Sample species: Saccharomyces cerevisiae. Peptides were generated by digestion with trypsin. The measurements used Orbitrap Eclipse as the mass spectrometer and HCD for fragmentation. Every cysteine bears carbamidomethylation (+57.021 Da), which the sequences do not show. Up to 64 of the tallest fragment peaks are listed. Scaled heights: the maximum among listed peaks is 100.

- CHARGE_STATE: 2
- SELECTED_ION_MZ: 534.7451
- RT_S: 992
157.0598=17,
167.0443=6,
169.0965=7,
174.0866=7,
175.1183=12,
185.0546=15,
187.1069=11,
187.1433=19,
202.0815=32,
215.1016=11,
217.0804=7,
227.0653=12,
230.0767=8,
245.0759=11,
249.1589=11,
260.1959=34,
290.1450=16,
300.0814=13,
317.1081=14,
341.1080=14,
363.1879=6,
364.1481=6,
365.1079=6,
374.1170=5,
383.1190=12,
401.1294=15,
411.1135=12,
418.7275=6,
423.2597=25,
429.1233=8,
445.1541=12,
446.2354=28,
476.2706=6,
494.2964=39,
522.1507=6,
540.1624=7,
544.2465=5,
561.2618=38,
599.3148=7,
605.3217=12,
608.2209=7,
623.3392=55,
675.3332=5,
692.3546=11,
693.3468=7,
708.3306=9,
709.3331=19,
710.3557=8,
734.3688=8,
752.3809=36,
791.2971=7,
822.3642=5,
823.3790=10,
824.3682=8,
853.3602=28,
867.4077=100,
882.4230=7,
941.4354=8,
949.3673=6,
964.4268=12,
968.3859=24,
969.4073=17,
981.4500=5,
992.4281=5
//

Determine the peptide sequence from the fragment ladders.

Taking the precursor at m/z 534.7451 with its charge of 2+, we get a neutral mass of 1067.476 Da.

Reading the y ions from the C-terminus, with water plus a proton (19.018) as the start:
y2 260.1959: +241.1781 = possibly K + L/I
y3 423.2597: +163.0638 = Y
y4 494.2964: +71.0367 = A
y5 623.3392: +129.0428 = E
y6 752.3809: +129.0417 = E
y7 867.4077: +115.0268 = D
y8 981.4500: +114.0423 = N
The gap from the last y ion to the whole peptide (MH+) is 87.03, which corresponds to S

The b ladder begins at 1.007 (a proton) and is read from the N-terminus:
b2 202.0815: +201.0742 = possibly N + S
b3 317.1081: +115.0266 = D

Together the steps give SNDEEAY[gap 241.1781], with each open stretch written as its mass.

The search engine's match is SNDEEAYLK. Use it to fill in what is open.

Gap 241.1781 -> LK (241.179)
The whole peptide comes to 1067.477 Da, against 1067.476 measured.

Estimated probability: 99%
Labelled peaks: a2 (174.0866); b2-NH3 (185.0546); b2 (202.0815); int DE-CO (217.0804); int DE-H2O (227.0653); int ND (230.0767); int DE (245.0759); y2 (260.1959); b3-NH3 (300.0814); b3 (317.1081); int EAY (364.1481); int DEE (374.1170); y3 (423.2597); b4-NH3 (429.1233); int DEEA (445.1541); y4 (494.2964); y5 (623.3392); y6-H2O (734.3688); y6 (752.3809); y7 (867.4077); y8-NH3 (964.4268); y8 (981.4500)